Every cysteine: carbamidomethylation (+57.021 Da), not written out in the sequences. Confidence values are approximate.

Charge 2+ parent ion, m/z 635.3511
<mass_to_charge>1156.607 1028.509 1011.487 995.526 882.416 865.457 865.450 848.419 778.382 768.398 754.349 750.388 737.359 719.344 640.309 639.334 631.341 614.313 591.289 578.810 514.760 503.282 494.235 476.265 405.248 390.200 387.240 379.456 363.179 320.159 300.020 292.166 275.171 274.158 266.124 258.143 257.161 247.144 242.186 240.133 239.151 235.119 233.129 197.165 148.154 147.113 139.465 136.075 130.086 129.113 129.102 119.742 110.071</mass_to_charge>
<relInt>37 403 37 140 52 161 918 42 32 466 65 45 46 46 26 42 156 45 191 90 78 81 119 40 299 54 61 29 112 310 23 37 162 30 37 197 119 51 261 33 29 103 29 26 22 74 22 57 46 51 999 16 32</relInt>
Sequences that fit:
- IKYPHQLDQK, 0.99
Mods: none
Bond coverage: 9 of 9
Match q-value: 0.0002
Marked peaks: 110.071 Imm-H, 129.102 y1-H2O, 130.086 y1-NH3, 136.075 Imm-Y, 147.113 y1, 235.119 PH internal, 242.186 b2, 257.161 y2-H2O, 258.143 y2-NH3, 266.124 HQ internal, 275.171 y2, 292.166 KY internal, 363.179 PHQ internal, 387.240 b3-H2O, 390.200 y3, 405.248 b3, 494.235 HQLD internal, 503.282 y4, 514.760 y8^2, 578.810 y9^2, 591.289 PHQLD internal, 614.313 y5-NH3, 631.341 y5, 719.344 PHQLDQ internal, 750.388 b6-NH3, 768.398 y6, 848.419 y7-NH3, 865.450 y7, 995.526 b8, 1011.487 y8-NH3, 1028.509 y8, 1156.607 y9

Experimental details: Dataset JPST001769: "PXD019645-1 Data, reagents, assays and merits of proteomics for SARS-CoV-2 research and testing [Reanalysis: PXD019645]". Digestion: trypsin. MS/MS acquired on Orbitrap Fusion Lumos.